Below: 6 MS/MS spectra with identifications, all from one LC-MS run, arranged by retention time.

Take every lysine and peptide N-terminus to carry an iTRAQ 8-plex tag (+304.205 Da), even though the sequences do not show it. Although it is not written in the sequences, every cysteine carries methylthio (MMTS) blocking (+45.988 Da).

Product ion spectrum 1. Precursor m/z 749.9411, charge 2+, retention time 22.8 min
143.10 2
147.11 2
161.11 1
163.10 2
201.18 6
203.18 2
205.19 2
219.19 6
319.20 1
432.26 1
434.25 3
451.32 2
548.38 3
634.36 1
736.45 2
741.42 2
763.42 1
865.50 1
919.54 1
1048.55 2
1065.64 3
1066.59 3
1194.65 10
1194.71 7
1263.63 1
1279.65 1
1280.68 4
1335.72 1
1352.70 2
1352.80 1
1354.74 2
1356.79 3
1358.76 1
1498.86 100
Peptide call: ETVEREK (90%)
Calculated monoisotopic mass: 1497.8612 Da
Matched intensity: 8%
Explained peaks: 434.25 b1, 451.32 y1, 741.42 prec-NH3(2+), 763.42 b4, 865.50 y4, 1048.55 b6, 1065.64 y6

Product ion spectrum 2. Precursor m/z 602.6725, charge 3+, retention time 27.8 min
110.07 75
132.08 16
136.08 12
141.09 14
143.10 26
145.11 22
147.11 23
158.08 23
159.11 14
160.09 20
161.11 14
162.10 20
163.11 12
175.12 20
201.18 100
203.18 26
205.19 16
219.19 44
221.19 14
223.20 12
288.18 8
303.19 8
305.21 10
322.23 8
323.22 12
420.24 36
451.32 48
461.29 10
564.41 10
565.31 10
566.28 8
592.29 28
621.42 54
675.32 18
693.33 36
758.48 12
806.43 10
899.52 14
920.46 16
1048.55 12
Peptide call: DGDTLNQHGIK (99%)
Calculated monoisotopic mass: 1804.9893 Da
Matched intensity: 39%
Explained peaks: 110.07 immonium H, 420.24 b1, 451.32 y1, 564.41 y2, 592.29 b3, 621.42 y3, 675.32 b4-H2O, 693.33 b4, 758.48 y4, 806.43 b5, 920.46 b6

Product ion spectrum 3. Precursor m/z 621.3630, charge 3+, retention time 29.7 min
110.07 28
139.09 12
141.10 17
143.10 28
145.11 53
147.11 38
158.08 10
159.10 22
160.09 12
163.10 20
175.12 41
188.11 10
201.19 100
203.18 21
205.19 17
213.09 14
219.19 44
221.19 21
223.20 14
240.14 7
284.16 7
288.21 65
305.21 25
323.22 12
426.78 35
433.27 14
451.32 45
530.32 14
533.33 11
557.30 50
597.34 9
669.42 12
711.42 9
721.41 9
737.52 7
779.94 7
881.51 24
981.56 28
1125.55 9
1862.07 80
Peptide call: KDEPDAFK (98%)
Calculated monoisotopic mass: 1861.0713 Da
Matched intensity: 16%
Explained peaks: 305.21 intact tag, 426.78 b2(2+), 451.32 y1, 597.34 b5(2+), 669.42 y3, 737.52 b1, 881.51 y5

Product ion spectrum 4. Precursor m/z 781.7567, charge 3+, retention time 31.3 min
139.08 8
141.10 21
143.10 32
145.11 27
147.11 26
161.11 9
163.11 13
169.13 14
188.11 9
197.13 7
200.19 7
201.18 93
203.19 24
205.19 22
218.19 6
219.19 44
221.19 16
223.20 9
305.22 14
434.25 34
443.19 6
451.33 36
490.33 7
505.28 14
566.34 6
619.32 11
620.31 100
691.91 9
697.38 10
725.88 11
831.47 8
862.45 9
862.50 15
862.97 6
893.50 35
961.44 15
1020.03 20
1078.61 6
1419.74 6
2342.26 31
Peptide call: EADPEDGKPVMDK (99%)
Calculated monoisotopic mass: 2342.2556 Da
Matched intensity: 30%
Explained peaks: 434.25 b1, 443.19 int PVMD, 505.28 b2, 566.34 y2, 620.31 b3, 691.91 y7(2+), 697.38 y3, 725.88 b8(2+), 893.50 y5, 961.44 b6

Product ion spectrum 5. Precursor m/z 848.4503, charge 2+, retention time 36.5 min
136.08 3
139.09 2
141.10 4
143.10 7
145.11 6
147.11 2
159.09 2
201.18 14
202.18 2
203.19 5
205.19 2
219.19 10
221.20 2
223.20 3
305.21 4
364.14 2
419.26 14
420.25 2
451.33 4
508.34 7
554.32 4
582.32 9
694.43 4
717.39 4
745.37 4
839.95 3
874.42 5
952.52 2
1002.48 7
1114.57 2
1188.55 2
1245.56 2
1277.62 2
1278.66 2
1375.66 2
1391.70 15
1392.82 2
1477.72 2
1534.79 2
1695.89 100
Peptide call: NYYEQWGK (99%)
Calculated monoisotopic mass: 1694.8878 Da
Matched intensity: 65%
Explained peaks: 159.09 immonium W, 305.21 intact tag, 419.26 b1, 508.34 y2, 554.32 a2, 582.32 b2, 694.43 y3, 717.39 a3, 745.37 b3, 839.95 prec-NH3(2+), 874.42 b4, 1002.48 b5, 1114.57 y6, 1188.55 b6, 1245.56 b7, 1277.62 y7, 1695.89 prec

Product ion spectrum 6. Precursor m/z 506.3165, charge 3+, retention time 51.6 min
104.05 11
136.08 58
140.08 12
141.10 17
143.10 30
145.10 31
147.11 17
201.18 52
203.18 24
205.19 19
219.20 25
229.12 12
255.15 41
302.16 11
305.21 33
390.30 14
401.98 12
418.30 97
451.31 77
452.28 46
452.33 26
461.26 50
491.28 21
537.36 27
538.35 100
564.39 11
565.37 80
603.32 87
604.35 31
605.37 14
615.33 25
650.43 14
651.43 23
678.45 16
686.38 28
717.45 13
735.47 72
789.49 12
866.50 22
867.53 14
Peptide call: LFIGMISK (99%)
Calculated monoisotopic mass: 1515.9308 Da
Matched intensity: 39%
Explained peaks: 104.05 immonium M, 390.30 a1, 418.30 b1, 451.31 y1, 538.35 y2, 565.37 b2, 651.43 y3, 678.45 b3, 735.47 b4, 866.50 b5

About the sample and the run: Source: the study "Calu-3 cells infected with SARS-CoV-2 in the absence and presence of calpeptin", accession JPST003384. Taxon: Homo sapiens. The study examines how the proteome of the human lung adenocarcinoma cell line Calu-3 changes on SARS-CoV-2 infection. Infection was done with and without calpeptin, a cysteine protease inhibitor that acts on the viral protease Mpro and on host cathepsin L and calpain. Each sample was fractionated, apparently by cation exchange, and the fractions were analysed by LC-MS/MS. Experimental condition: strain: Calu-3; material: cells. Protein cleavage by trypsin. The instrument used was TripleTOF 5600.